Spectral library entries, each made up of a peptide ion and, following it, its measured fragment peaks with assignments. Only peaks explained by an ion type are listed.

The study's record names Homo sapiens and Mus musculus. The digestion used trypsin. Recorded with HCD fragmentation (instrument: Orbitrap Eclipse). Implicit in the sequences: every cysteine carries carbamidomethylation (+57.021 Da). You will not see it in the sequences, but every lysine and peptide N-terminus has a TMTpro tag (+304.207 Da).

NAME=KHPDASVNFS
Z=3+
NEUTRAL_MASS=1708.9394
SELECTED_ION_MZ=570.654
#m/e,relative abundance (%),assignment
437.791,100,b(2)^2
120.081,80,immonium F
543.831,36,b(4)^2
613.860,35,b(6)-H2O^2
622.866,31,b(6)^2
729.420,20,b(8)^2
369.262,19,b(1)^2
305.214,19,cleaved tag
579.350,15,b(5)^2
737.516,8,b(1)
253.118,8,y(2)
284.124,7,internal PDA
371.156,6,internal PDAS
663.396,6,b(7)-H2O^2
235.108,4,y(2)-H2O
Probability: 0.98